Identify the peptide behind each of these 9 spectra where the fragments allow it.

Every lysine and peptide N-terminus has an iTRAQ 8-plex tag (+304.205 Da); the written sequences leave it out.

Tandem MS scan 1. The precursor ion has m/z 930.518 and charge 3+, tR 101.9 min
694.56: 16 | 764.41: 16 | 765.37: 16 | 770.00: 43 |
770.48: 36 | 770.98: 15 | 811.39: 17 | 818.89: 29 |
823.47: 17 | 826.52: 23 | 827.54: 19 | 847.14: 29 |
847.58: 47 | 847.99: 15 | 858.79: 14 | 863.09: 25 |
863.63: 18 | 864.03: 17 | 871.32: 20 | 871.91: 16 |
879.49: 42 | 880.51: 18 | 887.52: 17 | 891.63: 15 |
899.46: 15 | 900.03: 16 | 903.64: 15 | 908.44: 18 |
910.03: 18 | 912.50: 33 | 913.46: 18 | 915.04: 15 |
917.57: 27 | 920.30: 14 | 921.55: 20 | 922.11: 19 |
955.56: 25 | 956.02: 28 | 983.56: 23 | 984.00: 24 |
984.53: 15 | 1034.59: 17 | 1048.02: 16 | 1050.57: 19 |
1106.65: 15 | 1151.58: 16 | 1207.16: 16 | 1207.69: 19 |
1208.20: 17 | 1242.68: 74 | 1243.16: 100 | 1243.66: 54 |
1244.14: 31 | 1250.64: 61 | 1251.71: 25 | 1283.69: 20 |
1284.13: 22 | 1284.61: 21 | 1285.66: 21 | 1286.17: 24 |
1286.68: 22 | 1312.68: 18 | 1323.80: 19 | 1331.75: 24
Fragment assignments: {"694.56": "y3", "823.47": "y4", "1250.64": "y8", "955.56": "y11(2+)", "1207.16": "y15(2+)", "764.41": "b4", "879.49": "b5", "1106.65": "b7", "770.00": "b8(2+)", "983.56": "b12(2+)", "1048.02": "b13(2+)", "880.51": "b5+i", "1251.71": "y8+i"}
Suggested sequence: ALFQDVQKPSQDEWGK with an M+1 precursor
Confidence in the match: 98%
Modifications: only the fixed ones; Monoisotopic mass: 2787.5324 Da

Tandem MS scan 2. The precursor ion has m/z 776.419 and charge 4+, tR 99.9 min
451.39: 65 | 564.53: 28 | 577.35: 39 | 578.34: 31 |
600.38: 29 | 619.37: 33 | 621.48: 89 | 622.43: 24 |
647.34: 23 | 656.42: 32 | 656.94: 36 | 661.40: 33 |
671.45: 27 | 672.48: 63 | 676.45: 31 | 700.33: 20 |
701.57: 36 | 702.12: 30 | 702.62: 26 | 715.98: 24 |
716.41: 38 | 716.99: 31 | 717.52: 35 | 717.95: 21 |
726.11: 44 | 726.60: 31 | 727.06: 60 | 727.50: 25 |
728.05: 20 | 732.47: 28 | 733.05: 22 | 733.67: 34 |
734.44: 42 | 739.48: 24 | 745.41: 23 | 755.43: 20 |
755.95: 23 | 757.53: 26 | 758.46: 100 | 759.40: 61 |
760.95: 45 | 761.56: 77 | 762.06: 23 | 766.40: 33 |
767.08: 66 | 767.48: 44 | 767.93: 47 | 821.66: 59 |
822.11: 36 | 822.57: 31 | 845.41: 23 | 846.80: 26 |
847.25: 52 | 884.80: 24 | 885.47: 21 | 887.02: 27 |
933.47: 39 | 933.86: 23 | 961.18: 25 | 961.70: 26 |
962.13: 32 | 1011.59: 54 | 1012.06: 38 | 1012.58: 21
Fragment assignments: {"451.39": "y1", "564.53": "y2", "621.48": "y3", "734.44": "y4", "821.66": "y5", "887.02": "y11(2+)", "745.41": "b4", "622.43": "y3+i"}
Suggested sequence: GYGYGQGAGTLSMDKGESLGIK with an M+1 precursor
Confidence in the match: 85%
Could also be: GYGYGQ(deam)GAGTLSMDKGESLGIK (prob. 5%)
The 1 Da shift has two readings: isotope or deamidation.
Modifications: only the fixed ones; Monoisotopic mass: 3100.6631 Da

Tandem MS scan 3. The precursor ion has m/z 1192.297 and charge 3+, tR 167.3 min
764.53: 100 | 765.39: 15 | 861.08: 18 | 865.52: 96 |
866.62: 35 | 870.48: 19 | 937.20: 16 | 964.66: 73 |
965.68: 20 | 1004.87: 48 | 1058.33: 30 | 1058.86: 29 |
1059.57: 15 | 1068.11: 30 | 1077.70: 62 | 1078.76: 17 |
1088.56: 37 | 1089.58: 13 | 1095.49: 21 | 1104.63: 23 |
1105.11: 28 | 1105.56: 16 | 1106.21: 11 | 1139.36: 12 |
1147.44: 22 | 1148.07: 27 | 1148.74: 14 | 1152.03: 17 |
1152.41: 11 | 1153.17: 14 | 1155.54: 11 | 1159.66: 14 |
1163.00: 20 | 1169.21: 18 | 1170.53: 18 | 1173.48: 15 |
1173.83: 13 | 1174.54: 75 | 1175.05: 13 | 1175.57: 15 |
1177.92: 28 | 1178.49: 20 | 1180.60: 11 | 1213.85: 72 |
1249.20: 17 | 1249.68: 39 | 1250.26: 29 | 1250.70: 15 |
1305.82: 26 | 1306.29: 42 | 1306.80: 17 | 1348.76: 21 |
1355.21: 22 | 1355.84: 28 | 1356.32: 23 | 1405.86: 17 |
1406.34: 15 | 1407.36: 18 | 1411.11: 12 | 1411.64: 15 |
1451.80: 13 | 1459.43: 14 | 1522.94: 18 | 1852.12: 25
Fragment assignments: {"764.53": "y4", "865.52": "y5", "964.66": "y6", "1077.70": "y7", "1348.76": "y10", "1088.56": "b8", "1451.80": "b11", "1522.94": "b12", "1852.12": "b15", "1249.20": "b21(2+)", "1305.82": "b22(2+)", "1355.21": "b23(2+)", "1405.86": "b24(2+)", "861.08": "b14-18(2+)", "1104.63": "b18-18(2+)", "765.39": "y4+i", "866.62": "y5+i", "965.68": "y6+i", "1078.76": "y7+i", "1089.58": "b8+i"}
Suggested sequence: ILGQEGDASYLASEISTWDGVIVTPSEK with an M+1 precursor
Confidence in the match: 85%
Modifications: only the fixed ones; Monoisotopic mass: 3572.8711 Da

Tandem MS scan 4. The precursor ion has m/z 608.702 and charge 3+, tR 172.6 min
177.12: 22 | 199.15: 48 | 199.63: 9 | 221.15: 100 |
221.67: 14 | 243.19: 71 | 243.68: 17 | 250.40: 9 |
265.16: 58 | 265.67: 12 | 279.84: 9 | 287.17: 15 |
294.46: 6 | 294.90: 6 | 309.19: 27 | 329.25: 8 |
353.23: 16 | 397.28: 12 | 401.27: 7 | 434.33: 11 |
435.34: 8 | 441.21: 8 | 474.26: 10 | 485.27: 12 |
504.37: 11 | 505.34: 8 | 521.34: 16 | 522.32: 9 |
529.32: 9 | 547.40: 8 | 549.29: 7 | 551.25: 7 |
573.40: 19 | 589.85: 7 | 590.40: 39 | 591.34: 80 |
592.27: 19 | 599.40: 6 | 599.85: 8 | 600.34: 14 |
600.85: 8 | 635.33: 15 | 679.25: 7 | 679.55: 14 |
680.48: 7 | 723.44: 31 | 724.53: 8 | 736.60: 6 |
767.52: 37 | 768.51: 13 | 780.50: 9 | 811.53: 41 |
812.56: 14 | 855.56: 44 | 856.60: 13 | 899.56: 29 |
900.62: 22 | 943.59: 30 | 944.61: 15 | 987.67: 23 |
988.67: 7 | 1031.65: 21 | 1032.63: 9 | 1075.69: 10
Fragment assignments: no assignments
Suggested sequence: unknown

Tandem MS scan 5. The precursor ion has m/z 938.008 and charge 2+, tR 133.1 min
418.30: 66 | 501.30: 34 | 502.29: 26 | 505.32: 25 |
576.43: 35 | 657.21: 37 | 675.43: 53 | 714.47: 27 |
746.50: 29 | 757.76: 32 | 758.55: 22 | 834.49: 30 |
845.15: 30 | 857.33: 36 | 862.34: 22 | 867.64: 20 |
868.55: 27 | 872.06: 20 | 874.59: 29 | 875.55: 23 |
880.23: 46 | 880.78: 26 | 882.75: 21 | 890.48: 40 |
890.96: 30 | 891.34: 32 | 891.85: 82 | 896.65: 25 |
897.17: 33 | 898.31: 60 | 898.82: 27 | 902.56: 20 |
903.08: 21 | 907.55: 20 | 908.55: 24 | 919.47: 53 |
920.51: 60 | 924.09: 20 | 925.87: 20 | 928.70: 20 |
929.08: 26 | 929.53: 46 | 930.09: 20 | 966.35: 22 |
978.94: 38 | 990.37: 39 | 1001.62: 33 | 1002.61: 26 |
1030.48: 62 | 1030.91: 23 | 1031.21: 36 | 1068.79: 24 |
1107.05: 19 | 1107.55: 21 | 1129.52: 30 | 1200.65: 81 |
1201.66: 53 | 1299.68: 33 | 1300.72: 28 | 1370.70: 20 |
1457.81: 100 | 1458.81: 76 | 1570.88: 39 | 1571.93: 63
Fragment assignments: {"714.47": "y6", "1001.62": "y9", "501.30": "y9(2+)", "1129.52": "y10", "1200.65": "y11", "1299.68": "y12", "1370.70": "y13", "1457.81": "y14", "418.30": "b1", "505.32": "b2", "576.43": "b3", "675.43": "b4", "746.50": "b5", "874.59": "b6", "929.08": "prec-18(2+)", "1002.61": "y9+i", "1201.66": "y11+i", "1300.72": "y12+i", "1458.81": "y14+i"}
Suggested sequence: LSAVAQSTVYAFSAR
Confidence in the match: 99%
Modifications: only the fixed ones; Monoisotopic mass: 1874.0205 Da

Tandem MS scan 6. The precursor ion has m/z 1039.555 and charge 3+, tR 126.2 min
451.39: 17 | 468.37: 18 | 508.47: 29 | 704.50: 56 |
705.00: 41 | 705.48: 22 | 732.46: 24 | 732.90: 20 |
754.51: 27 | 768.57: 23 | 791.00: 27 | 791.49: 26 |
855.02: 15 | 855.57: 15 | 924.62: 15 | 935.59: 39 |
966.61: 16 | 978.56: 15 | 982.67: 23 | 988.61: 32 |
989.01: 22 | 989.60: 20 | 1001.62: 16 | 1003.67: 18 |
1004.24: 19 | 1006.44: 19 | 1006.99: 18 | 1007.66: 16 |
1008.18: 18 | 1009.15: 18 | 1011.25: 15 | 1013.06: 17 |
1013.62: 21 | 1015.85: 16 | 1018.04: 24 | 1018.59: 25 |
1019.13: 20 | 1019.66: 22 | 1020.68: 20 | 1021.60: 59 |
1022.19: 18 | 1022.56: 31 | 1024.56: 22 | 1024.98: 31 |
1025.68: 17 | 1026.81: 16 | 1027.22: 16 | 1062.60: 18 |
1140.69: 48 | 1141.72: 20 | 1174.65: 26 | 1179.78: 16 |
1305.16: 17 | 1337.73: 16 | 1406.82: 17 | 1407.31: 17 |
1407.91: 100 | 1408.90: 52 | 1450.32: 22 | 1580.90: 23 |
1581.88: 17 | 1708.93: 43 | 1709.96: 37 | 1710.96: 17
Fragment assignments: {"451.39": "y1", "508.47": "y2", "754.51": "y4", "982.67": "y6", "1140.69": "y8", "1407.91": "y11", "704.50": "y11(2+)", "768.57": "y12(2+)", "468.37": "b1", "1174.65": "b9", "1337.73": "b10", "1580.90": "b13", "791.00": "b13(2+)", "1708.93": "b14", "855.02": "b14(2+)", "1406.82": "b11-18", "732.46": "b12-18(2+)", "988.61": "b7 or b17(2+)", "1141.72": "y8+i", "1408.90": "y11+i", "1581.88": "b13+i", "1709.96": "b14+i"}
Suggested sequence: YGGPPPDSVYSGVQPGIGTEVFVGK with an M+1 precursor
Confidence in the match: 55%
Could also be: YGGPPPDSVYSGVQ(deam)PGIGTEVFVGK (prob. 30%)
The 1 Da shift has two readings: isotope or deamidation.

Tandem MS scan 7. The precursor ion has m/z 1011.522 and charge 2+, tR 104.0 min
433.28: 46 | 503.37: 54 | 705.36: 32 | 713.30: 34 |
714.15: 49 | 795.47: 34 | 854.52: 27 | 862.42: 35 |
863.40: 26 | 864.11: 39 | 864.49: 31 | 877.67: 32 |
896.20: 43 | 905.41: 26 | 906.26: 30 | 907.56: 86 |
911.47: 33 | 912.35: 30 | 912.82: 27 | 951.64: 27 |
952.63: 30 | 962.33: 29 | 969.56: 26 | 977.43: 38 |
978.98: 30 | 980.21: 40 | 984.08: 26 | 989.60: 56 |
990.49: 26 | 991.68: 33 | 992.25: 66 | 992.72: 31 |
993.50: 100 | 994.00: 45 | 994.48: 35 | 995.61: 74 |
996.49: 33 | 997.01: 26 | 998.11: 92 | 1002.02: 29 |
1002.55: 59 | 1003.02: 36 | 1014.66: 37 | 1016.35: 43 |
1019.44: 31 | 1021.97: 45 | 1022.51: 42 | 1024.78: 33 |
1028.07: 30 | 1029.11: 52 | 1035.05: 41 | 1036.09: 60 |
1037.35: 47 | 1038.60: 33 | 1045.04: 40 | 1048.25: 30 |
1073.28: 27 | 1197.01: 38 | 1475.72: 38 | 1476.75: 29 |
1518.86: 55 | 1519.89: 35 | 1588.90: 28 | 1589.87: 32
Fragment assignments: {"503.37": "y4", "705.36": "y6", "905.41": "y8", "1475.72": "y13", "1588.90": "y14", "433.28": "b1", "1518.86": "b11", "1589.87": "b12", "1002.02": "prec-18(2+)", "1476.75": "y13+i", "1519.89": "b11+i"}
Suggested sequence: QISNLQQSISDAEQR with an M+1 precursor
Confidence in the match: 35%
Could also be: QISNLQ(deam)QSISDAEQR (prob. 5%)
The 1 Da shift has two readings: isotope or deamidation.

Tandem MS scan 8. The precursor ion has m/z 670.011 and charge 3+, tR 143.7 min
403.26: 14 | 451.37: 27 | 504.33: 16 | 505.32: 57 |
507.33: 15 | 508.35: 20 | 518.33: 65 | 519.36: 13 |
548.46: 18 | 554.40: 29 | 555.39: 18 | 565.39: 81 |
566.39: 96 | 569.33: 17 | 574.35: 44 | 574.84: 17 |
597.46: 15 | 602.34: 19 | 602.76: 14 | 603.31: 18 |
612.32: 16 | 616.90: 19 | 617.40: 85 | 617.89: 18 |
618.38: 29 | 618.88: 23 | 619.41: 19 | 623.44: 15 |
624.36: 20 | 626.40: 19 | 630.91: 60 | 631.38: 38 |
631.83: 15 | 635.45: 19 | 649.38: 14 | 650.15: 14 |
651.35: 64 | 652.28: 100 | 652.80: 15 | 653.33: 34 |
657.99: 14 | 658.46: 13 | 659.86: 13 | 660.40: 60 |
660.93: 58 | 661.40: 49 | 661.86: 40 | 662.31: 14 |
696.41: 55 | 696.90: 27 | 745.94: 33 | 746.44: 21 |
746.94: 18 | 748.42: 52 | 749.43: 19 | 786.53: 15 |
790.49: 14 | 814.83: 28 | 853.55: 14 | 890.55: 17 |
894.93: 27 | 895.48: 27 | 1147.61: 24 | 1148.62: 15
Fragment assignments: {"403.26": "y3", "518.33": "y4", "617.40": "y5", "748.42": "y6", "790.49": "b4", "1147.61": "b7", "574.35": "b7(2+)", "630.91": "b8(2+)", "696.41": "b9(2+)", "745.94": "b10(2+)", "565.39": "b7-18(2+)", "519.36": "y4+i", "749.43": "y6+i", "1148.62": "b7+i"}
Suggested sequence: LQN(deam)EIEDLMVDVER
Confidence in the match: 55%
Could also be: LQ(deam)NEIEDLMVDVER (prob. 30%)
The site of the modification is ambiguous.

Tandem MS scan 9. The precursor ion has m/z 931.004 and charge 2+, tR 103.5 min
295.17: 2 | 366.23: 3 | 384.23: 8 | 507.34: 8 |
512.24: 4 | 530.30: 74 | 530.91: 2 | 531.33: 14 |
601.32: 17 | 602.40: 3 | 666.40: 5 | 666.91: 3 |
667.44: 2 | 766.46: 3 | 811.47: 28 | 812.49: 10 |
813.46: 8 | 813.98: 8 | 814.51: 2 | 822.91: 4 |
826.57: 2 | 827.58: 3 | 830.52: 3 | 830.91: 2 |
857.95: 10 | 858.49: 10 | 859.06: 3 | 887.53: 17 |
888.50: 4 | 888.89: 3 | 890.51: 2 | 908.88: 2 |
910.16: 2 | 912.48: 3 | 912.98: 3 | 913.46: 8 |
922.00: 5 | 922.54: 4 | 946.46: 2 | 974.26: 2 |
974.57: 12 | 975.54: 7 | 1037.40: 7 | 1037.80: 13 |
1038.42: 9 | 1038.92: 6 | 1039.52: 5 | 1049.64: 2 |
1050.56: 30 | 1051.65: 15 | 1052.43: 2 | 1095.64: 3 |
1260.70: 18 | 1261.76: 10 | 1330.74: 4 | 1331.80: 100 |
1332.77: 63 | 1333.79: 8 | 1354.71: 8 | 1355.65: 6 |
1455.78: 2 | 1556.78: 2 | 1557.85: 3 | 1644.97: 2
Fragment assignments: {"530.30": "y6", "601.32": "y7", "811.47": "y9", "974.57": "y10", "1354.71": "y14", "1455.78": "y15", "507.34": "b2", "887.53": "b6", "1050.56": "b7", "1260.70": "b9", "1331.80": "b10", "512.24": "y6-18", "922.00": "prec-18(2+)", "602.40": "y7+i", "812.49": "y9+i", "888.50": "b6+i", "975.54": "y10+i", "1051.65": "b7+i", "1261.76": "b9+i", "1332.77": "b10+i", "1355.65": "y14+i"}
Suggested sequence: TTPPSVYPLAPGSAAQ
Confidence in the match: 90%
Modifications: only the fixed ones; Monoisotopic mass: 1859.9936 Da

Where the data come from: Taxon: Rattus norvegicus. Recorded for this sample: strain: Sprague Dawley; material: primary neonatal cardiomyocytes; treatment: anti-Flag immunoprecipitation; medium: DMEM/F12 with 10% fetal bovine serum; mixed conditions: 3 Flag-MEF2A transfected and 3 non-transfected control IPs. Enzyme: trypsin. Peptides were fragmented with CID and the spectra were recorded on Orbitrap Fusion. Fragment m/z values are accurate only to about 0.5.